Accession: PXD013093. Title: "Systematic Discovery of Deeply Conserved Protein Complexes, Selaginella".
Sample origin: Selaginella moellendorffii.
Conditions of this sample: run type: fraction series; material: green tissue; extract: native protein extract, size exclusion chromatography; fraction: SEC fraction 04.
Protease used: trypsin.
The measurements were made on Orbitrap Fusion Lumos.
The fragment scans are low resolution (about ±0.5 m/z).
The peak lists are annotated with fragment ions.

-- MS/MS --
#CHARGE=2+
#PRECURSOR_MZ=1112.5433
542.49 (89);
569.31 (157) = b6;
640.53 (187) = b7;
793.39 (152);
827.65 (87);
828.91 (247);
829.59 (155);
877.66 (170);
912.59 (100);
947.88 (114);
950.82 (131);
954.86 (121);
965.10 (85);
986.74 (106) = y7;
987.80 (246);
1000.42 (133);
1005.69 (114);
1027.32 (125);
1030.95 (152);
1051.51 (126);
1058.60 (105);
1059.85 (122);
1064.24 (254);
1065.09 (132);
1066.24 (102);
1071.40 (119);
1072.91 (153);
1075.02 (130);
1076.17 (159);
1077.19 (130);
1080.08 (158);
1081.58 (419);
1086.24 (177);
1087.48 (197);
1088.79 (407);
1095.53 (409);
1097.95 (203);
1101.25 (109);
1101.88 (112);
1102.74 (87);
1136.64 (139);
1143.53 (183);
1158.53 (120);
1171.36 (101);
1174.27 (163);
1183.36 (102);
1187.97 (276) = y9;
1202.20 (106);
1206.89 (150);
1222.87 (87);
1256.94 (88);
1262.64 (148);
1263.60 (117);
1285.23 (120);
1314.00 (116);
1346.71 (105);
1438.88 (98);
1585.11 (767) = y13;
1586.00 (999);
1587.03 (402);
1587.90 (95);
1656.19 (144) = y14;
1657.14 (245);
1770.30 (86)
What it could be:
1) GGELVLAPGNESNPHQQWYK (possible, 60%)